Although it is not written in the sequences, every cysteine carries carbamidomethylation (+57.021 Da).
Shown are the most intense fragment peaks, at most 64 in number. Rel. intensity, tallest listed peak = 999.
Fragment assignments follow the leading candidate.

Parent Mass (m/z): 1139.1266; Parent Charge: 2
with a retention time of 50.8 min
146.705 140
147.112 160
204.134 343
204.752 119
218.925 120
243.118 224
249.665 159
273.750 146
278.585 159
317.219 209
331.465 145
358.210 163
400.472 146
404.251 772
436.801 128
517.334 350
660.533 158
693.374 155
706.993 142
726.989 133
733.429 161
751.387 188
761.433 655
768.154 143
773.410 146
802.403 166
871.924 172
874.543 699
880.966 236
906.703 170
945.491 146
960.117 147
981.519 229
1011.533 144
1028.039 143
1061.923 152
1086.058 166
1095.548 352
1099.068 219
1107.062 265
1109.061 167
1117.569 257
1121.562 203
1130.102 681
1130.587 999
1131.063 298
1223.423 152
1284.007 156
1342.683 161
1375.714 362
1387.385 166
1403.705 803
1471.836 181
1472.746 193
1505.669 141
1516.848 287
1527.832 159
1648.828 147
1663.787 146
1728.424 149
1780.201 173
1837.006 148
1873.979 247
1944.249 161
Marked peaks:
y(1) +K 147.112
y(2) +G 204.134
y(3) +L 317.219
y(4) +S 404.251
y(5) +I 517.334
y(8) +PFL 874.543
y(14) 1516.848
b(7) 761.433
b(13) 1403.705
b(16)++ +PFL 880.966
b(17) +I 1873.979
a(13) 1375.714
prec-H2O++ 1130.102
Putative peptide: ARYLASVPASQCVPFLISLGK
Probability: 90%
Modified residues: only the fixed ones; Precursor error: +1.6 ppm; Precursor neutral mass: 2276.239 Da; Stretches of unproven order: A1-V7, P8-V13, P14-L16

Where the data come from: Sample details: run type: standard. The method of fragmentation was HCD. These are synthetic peptides, not a digest.